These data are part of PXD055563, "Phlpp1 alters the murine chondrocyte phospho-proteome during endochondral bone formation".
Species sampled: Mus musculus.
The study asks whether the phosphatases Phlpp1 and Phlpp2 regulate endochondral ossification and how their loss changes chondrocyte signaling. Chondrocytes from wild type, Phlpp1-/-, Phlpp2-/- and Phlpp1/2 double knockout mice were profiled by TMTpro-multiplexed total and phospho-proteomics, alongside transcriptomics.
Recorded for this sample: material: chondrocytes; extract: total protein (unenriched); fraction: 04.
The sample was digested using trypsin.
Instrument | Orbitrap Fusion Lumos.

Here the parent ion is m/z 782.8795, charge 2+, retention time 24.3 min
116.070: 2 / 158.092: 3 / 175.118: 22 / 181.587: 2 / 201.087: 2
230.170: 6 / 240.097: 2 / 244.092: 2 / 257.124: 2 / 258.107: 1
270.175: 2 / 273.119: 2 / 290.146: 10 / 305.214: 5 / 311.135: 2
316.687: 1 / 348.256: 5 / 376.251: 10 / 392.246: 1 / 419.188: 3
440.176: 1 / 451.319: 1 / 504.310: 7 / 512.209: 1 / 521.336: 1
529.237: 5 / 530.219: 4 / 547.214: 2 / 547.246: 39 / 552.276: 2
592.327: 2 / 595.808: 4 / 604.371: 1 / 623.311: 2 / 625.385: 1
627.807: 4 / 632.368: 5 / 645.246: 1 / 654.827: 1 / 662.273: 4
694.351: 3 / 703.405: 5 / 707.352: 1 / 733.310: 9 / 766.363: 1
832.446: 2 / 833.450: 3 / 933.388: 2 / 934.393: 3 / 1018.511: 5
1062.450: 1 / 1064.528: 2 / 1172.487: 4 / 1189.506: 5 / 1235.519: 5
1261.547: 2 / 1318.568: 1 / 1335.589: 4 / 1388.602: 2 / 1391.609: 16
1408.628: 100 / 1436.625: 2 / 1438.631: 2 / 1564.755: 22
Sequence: (tmtpro)-AQQAEADQEDR (0.99)
Monoisotopic mass: 1563.7450 Da | Bonds covered: 10 of 10 | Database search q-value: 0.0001 | Taxon: Mus musculus | Order taken from the database: none
Peak annotations: 158.092 (y1-17) | 175.118 (y1) | 201.087 (internal AE) | 240.097 (internal QE-18) | 244.092 (internal DQ) | 257.124 (internal QQ) | 258.107 (internal QE) | 273.119 (y2-17) | 290.146 (y2) | 305.214 (intact tag) | 348.256 (a1) | 376.251 (b1) | 419.188 (y3) | 504.310 (b2) | 529.237 (y4-18) | 530.219 (y4-17) | 547.246 (y4) | 604.371 (a3) | 632.368 (b3) | 645.246 (y5-17) | 662.273 (y5) | 703.405 (b4) | 733.310 (y6) | 832.446 (b5) | 933.388 (y8) | 1018.511 (b7) | 1172.487 (y10-17) | 1189.506 (y10) | 1564.755 (parent)